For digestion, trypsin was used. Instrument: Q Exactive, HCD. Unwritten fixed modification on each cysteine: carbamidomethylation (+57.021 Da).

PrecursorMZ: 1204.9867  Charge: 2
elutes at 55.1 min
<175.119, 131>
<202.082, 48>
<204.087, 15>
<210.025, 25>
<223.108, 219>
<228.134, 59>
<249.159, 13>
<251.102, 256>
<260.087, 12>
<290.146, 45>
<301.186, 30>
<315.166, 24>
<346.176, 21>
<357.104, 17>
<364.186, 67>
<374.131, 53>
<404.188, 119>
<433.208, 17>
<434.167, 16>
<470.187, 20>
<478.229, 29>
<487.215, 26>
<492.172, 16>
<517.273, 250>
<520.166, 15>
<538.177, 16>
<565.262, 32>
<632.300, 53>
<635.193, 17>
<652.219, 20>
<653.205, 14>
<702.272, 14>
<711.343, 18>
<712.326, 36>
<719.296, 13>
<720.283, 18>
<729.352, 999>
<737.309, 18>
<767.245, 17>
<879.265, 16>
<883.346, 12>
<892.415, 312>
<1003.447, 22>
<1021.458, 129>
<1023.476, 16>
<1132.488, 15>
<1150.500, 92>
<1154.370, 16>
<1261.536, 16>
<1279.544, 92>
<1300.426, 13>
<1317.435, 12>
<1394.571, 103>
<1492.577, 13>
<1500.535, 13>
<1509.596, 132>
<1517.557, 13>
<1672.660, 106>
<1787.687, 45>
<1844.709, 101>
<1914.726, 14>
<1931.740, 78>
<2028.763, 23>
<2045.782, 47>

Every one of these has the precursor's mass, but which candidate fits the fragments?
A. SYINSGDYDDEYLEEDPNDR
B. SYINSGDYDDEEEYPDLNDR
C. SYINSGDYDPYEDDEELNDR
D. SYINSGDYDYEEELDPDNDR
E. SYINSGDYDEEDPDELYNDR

B, i.e. SYINSGDYDDEEEYPDLNDR.

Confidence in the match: firm, 99%
Peak annotations: {"y1": 175.119, "int NS": 202.082, "a2": 223.108, "int IN": 228.134, "b2": 251.102, "int SGD": 260.087, "y2": 290.146, "int INS": 315.166, "b3-H2O": 346.176, "b3": 364.186, "int NSGD": 374.131, "y3": 404.188, "b4": 478.229, "y4": 517.273, "b5": 565.262, "y5": 632.300, "y6-H2O": 711.343, "y6-NH3": 712.326, "b7-H2O": 719.296, "b7-NH3": 720.283, "y6": 729.352, "b7": 737.309, "b8-NH3": 883.346, "y7": 892.415, "y8-H2O": 1003.447, "y8": 1021.458, "y9-H2O": 1132.488, "y9": 1150.500, "y10-H2O": 1261.536, "y10": 1279.544, "y11": 1394.571, "y12-NH3": 1492.577, "b13-NH3": 1500.535, "y12": 1509.596, "b13": 1517.557, "y13": 1672.660, "y14": 1787.687, "y15": 1844.709, "y16-NH3": 1914.726, "y16": 1931.740, "y17-NH3": 2028.763, "y17": 2045.782}